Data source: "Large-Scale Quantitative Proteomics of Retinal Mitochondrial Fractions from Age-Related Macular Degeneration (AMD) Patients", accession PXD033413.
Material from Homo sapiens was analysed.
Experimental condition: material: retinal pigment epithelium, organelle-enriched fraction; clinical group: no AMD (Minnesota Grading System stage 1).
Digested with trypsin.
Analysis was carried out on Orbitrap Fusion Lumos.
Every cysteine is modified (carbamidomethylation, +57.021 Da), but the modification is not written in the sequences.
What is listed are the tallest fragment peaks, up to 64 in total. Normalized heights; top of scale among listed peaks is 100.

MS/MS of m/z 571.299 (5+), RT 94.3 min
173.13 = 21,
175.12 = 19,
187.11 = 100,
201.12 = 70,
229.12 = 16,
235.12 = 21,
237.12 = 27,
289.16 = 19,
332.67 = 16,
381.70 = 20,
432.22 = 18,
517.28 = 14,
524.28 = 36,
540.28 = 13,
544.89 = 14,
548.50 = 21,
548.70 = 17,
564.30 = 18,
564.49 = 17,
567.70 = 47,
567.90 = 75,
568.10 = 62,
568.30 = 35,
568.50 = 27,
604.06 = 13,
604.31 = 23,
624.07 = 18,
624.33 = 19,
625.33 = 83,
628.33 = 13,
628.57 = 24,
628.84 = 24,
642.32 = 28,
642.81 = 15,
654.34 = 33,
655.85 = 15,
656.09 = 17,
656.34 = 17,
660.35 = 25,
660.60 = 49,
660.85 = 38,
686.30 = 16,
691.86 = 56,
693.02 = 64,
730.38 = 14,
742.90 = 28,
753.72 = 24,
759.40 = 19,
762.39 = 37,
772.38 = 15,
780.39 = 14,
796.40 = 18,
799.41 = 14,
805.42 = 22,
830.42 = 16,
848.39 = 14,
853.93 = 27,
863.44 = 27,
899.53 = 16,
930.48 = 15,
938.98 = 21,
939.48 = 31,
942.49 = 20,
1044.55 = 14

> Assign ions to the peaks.
175.12 -> y1, 187.11 -> a2, 289.16 -> b5^2+, 332.67 -> b6^2+, 381.70 -> y6^2+, 432.22 -> y7^2+, 517.28 -> y9^2+, 524.28 -> y4, 567.70 -> precursor-H2O^5+, 567.90 -> precursor-NH3^5+, 568.10 -> precursor-NH3^5+ isotope, 568.30 -> precursor-NH3^5+ 2nd isotope, 568.50 -> precursor-NH3^5+ 3rd isotope, 625.33 -> y5, 654.34 -> y17^3+, 730.38 -> y19^3+, 759.40 -> y20^3+, 762.39 -> y6, 780.39 -> b14^2+, 853.93 -> b15^2+, 863.44 -> y7, 930.48 -> b17-NH3^2+, 938.98 -> b17^2+, 939.48 -> b17^2+ isotope, 1044.55 -> b10-H2O

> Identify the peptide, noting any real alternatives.
- DVKPHSLDGLRPDEFLGLTHTYSVR, near certain, 99%

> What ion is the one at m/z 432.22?
The annotation at m/z 432.22 is y7^2+, which stands for the last 7 residues (THTYSVR), charge 2+.